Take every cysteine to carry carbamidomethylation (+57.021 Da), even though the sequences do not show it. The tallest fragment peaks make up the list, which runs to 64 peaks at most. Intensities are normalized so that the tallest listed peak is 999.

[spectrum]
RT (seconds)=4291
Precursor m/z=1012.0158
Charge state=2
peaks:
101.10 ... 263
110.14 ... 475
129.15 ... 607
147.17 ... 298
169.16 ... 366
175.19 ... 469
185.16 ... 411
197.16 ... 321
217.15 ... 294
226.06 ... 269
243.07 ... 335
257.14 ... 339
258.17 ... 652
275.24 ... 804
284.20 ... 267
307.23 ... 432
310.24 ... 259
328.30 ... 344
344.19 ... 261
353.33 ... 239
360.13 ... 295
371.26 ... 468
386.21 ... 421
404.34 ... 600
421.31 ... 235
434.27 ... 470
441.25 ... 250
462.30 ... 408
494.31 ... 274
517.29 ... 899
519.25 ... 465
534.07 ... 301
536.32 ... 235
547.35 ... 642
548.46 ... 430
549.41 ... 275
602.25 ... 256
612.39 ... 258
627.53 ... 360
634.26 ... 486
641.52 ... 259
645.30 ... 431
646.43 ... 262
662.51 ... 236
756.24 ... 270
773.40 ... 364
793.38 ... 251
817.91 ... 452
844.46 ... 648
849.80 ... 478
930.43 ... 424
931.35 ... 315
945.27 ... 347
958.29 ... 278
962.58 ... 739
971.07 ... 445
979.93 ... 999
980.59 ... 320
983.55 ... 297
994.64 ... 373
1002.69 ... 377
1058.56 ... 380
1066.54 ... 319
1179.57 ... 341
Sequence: VPQHGDALM[Oxidation]TIAQQLEQK [very high]
PTMs: oxidation on M9
Error: -1.7 ppm
Matched intensity: 40%
Observed mass: 2022.017 Da
Order taken from the database: Q3-H4, A7-M9
Peak assignments:
147.17,y1
275.24,y2
404.34,y3
517.29,y4
645.30,y5
773.40,y6
844.46,y7
1058.56,y9
962.58,y17++
197.16,b2
462.30,b4
519.25,b5
634.26,b6
1066.54,b10
1179.57,b11
129.15,y1-H2O
257.14,y2-H2O
307.23,b3-H2O
169.16,a2
434.27,a4
110.14,Imm-H

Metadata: The analysed material came from Salmonella phage SPN3US. Experimental condition: material: cells; medium: M9CA medium with glucose. The protease here was trypsin. The mass spectrometer was Orbitrap Fusion Lumos. The fragment scans are low resolution (about ±0.5 m/z).